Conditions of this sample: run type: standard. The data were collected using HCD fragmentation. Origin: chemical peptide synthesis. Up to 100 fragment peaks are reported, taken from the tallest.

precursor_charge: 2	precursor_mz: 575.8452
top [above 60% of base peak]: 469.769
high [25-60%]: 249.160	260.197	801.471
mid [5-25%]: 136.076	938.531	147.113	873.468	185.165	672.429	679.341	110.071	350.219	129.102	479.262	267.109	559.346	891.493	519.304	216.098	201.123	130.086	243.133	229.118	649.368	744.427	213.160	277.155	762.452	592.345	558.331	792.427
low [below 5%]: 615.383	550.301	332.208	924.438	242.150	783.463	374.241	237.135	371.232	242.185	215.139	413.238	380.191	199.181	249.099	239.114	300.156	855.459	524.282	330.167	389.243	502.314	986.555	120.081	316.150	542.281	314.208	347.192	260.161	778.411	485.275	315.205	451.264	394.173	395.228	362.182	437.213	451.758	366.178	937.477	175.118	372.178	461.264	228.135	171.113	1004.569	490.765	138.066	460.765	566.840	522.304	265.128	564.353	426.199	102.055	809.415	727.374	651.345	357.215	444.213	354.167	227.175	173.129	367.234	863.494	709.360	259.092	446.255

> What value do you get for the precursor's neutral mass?
It is 1149.676 Da, since (m/z − 1.00728) × 2 gives that value.

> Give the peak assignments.
469.769 y_8++
260.197 y_2
801.471 y_7
938.531 y_8
147.113 y_1
185.165 a_2
672.429 y_6
110.071 immonium H
350.219 b_3
129.102 y_1-H2O
479.262 b_4
267.109 internal HE
559.346 y_5
891.493 b_8
519.304 y_9++
130.086 y_1-NH3
243.133 internal EI
649.368 b_6
213.160 b_2
762.452 b_7
592.345 b_5
332.208 b_3-H2O
783.463 y_7-H2O
237.135 internal VH
371.232 y_3-H2O
242.185 y_2-H2O
215.139 internal EI-CO
413.238 internal EIGL
380.191 internal HEI
249.099 internal HE-H2O
239.114 internal HE-CO
300.156 internal EIG
389.243 y_3
451.264 a_4
362.182 internal HEI-H2O
437.213 internal HEIG
366.178 internal VHE
461.264 y_8-H2O++ isotope
171.113 internal IG
1004.569 b_9
460.765 y_8-H2O++
566.840 prec-H2O++
564.353 a_5
102.055 immonium E
863.494 a_8
446.255 b_8++

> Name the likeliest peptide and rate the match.
LVHEIGLELK
Match confidence: near certain, 99%